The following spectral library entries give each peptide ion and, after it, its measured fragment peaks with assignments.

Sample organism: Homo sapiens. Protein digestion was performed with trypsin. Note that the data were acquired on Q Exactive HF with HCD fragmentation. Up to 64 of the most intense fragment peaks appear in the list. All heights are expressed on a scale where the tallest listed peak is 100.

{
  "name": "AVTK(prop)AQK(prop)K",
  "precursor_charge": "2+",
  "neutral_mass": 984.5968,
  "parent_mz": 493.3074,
  "ms2": [[70.066, 6.6], [72.082, 37.9, "imm. V"], [74.061, 7.7, "imm. T"], [84.045, 6.2, "imm. Q-17"], [84.082, 24.6, "imm. K-17"], [86.097, 12.2], [101.072, 4.1, "imm. Q"], [115.087, 2.4], [119.082, 2.1], [120.082, 13.6], [129.103, 12.7, "y1-18"], [130.087, 6.3, "y1-17"], [140.108, 56.2], [143.083, 2.0], [143.119, 100.0, "a2"], [147.113, 12.5, "y1"], [157.134, 4.8], [165.103, 3.6], [171.113, 41.6, "b2"], [173.129, 2.3, "internal VT-28"], [175.120, 8.3], [191.119, 2.3], [201.124, 3.8, "internal VT"], [224.177, 2.4], [242.151, 3.3], [251.140, 3.8], [268.167, 4.1, "internal TK(prop)-18"], [271.178, 2.4], [272.161, 4.4, "b3"], [286.177, 16.2, "internal TK(prop)"], [296.163, 2.7], [303.256, 2.0], [313.188, 2.2, "internal QK(prop)"], [313.226, 2.9, "y2-18"], [331.235, 24.0, "y2"], [339.204, 2.3, "internal TK(prop)A-18"], [357.215, 6.8, "internal TK(prop)A"], [357.731, 9.0, "y5^2"], [384.226, 10.9, "internal K(prop)AQ"], [399.250, 3.6, "y6-18^2"], [402.242, 2.0], [408.254, 28.1, "y6^2"], [413.245, 2.4], [438.277, 3.0, "b4-18"], [441.285, 7.5, "y3-18"], [442.269, 9.4, "y3-17"], [448.782, 4.8, "y7-18^2"], [459.294, 10.7, "y3"], [484.303, 10.0, "parent-18^2"], [485.270, 4.0, "internal TK(prop)AQ"], [499.301, 3.0], [502.303, 2.3], [513.305, 2.0, "y4-17"], [516.292, 2.4], [530.332, 59.3, "y4"], [587.327, 4.2], [600.346, 2.9], [651.385, 2.6], [669.396, 4.3], [709.367, 5.5], [714.452, 21.1, "y5"], [715.466, 5.9], [797.488, 2.4, "y6-18"], [815.501, 56.3, "y6"]]
}
How sure: fairly confident, 90%

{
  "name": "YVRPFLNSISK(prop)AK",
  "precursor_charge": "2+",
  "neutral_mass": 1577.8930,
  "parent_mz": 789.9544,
  "ms2": [[110.072, 25.6], [120.081, 15.6, "imm. F"], [126.092, 12.7], [129.103, 52.9, "y1-18"], [130.087, 24.1, "y1-17"], [136.076, 14.4, "imm. Y"], [140.107, 100.0], [147.113, 41.8, "y1"], [154.087, 17.8], [169.098, 10.4], [173.129, 14.7], [175.119, 43.2], [200.140, 12.0, "y2-18"], [201.124, 13.1, "y2-17"], [218.151, 41.9, "y2"], [227.102, 26.3], [235.145, 9.5, "a2"], [267.171, 14.4], [288.203, 15.5], [356.146, 12.1], [387.275, 14.8], [402.273, 12.5, "y3"], [419.240, 28.7, "b3"], [489.312, 20.1, "y4"], [500.358, 23.6], [599.428, 11.9], [667.857, 47.3], [668.357, 61.7], [703.380, 20.5], [703.880, 29.2], [736.479, 24.1], [737.493, 11.9], [757.908, 59.9], [772.428, 13.2], [779.913, 12.7], [780.415, 17.4], [780.919, 21.1], [781.442, 27.1, "parent-17^2"], [851.519, 19.2], [896.430, 15.2], [977.527, 18.5, "b8"], [979.570, 18.2], [1009.508, 20.3], [1062.613, 18.0, "a9"], [1090.601, 29.3, "b9"], [1108.603, 9.6], [1109.619, 19.0], [1142.578, 14.4], [1159.636, 9.9, "b10-18"], [1160.658, 27.6, "y10"], [1176.656, 23.4], [1177.660, 25.1], [1194.667, 40.8], [1195.685, 22.3], [1237.667, 19.2], [1257.579, 12.3], [1333.787, 14.9], [1334.729, 21.7], [1335.709, 17.7], [1361.766, 22.3, "b11"], [1404.799, 14.8, "a12"], [1405.821, 10.4], [1432.823, 20.4, "b12"], [1433.786, 14.8]]
}
How sure: fairly confident, 90%